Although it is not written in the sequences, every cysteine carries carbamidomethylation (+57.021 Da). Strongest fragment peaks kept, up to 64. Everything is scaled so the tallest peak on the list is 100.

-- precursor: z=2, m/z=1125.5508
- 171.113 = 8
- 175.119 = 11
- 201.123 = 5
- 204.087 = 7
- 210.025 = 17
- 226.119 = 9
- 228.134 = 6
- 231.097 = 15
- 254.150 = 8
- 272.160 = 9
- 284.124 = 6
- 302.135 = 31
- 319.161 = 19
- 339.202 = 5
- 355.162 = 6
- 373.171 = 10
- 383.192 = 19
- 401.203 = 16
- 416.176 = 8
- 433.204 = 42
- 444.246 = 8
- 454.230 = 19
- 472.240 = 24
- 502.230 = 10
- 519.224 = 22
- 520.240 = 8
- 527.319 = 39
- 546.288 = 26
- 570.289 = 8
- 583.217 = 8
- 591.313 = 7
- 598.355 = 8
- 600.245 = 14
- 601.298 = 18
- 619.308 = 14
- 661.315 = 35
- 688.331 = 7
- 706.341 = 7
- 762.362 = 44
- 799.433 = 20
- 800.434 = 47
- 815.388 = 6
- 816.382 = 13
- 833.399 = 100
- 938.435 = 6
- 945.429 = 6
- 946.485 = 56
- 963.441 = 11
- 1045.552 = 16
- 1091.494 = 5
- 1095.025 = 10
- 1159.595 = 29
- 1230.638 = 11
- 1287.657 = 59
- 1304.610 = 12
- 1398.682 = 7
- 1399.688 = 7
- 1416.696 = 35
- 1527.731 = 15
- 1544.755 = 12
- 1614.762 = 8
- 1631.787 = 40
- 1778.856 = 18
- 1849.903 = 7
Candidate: AVTEAFSQEGANVIATDINGDK
P(correct): 99%
Chemical formula: C95H152N26O37 | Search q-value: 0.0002 | From protein: Dehydrogenase/reductase SDR family member 6 (PLOB_00009795, A0ABN8NG99) | Species: Porites lobata | Neutral mass: 2249.087 Da | Residues the ladder does not order: A1-V2, G20-K22
What each peak is: 319.161 (y3), 433.204 (y4), 546.288 (y5), 661.315 (y6), 762.362 (y7), 833.399 (y8), 946.485 (y9), 1045.552 (y10), 1159.595 (y11), 1230.638 (y12), 1287.657 (y13), 1416.696 (y14), 1544.755 (y15), 1631.787 (y16), 1778.856 (y17), 1849.903 (y18), 171.113 (b2), 272.160 (b3), 401.203 (b4), 472.240 (b5), 619.308 (b6), 706.341 (b7), 963.441 (b9), 1091.494 (b11), 1304.610 (b13), 302.135 (y3-NH3), 416.176 (y4-NH3), 815.388 (y8-H2O), 1398.682 (y14-H2O), 1527.731 (y15-NH3), 1614.762 (y16-NH3), 254.150 (b3-H2O), 383.192 (b4-H2O), 454.230 (b5-H2O), 601.298 (b6-H2O), 688.331 (b7-H2O), 945.429 (b9-H2O), 1399.688 (b14-H2O), 444.246 (a5), 591.313 (a6), 201.123 (VT internal), 228.134 (IN internal), 231.097 (TE internal)

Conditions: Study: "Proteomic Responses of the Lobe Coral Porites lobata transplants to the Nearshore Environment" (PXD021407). Sampled organism(s): Porites lobata. The sample: material: coral fragment; extract: host S9 post-mitochondrial protein fraction, tryptic digest. Proteins were proteolysed with trypsin. Tandem mass spectra were obtained on Q Exactive by means of HCD fragmentation.